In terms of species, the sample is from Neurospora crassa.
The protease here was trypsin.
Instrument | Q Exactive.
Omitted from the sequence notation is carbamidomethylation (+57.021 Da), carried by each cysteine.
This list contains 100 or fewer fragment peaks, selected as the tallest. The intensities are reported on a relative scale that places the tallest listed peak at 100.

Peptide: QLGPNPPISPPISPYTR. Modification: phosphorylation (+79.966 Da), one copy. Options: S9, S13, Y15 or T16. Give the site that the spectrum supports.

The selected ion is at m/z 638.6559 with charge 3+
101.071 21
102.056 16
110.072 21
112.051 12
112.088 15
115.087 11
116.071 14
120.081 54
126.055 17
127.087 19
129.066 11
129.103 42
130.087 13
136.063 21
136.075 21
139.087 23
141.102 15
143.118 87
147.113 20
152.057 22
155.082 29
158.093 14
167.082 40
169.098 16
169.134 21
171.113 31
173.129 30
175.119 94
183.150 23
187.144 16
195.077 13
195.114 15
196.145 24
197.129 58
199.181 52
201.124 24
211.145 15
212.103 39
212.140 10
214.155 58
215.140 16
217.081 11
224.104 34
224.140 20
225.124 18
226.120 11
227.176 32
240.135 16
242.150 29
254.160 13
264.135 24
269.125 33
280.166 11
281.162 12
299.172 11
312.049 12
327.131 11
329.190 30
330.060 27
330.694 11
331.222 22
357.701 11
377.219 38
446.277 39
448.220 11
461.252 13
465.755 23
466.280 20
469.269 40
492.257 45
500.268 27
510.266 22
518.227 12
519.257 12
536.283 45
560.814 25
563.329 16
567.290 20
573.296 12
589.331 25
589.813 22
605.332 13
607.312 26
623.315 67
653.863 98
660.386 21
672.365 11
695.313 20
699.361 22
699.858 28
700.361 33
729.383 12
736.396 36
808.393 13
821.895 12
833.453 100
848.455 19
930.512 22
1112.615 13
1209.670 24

Answer: S9 (QLGPNPPIS[+79.9663]PPISPYTR). It is S9, and not S13, that fits y5 at 623.315, y6 at 736.396 and y7 at 833.453. y4 at 536.283, y5 at 623.315 and y7 at 833.453 will fit S9 but will not fit Y15. Putting the modification on S9 matches y4 at 536.283, y5 at 623.315 and y7 at 833.453; putting it on T16 does not.

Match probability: 99%
Ion assignments: 833.453 -> y7; 653.863 -> y12-H3PO4(2+); 175.119 -> y1; 623.315 -> y5; 214.155 -> a2; 492.257 -> b5-H2O; 536.283 -> y4; 736.396 -> y6; 269.125 -> int GPN; 242.150 -> b2; 500.268 -> y9-H3PO4(2+); 607.312 -> b6; 1209.670 -> y11-H3PO4; 465.755 -> y8(2+); 510.266 -> b5; 930.512 -> y8; 101.071 -> a1; 136.075 -> imm. Y; 224.140 -> b2-H2O; 225.124 -> b2-NH3; 112.088 -> imm. R-NH3; 158.093 -> y1-NH3; 605.332 -> y11-H3PO4(2+); 1112.615 -> y10-H3PO4; 808.393 -> y14(2+); 281.162 -> b3-H2O; 519.257 -> y4-NH3; 299.172 -> b3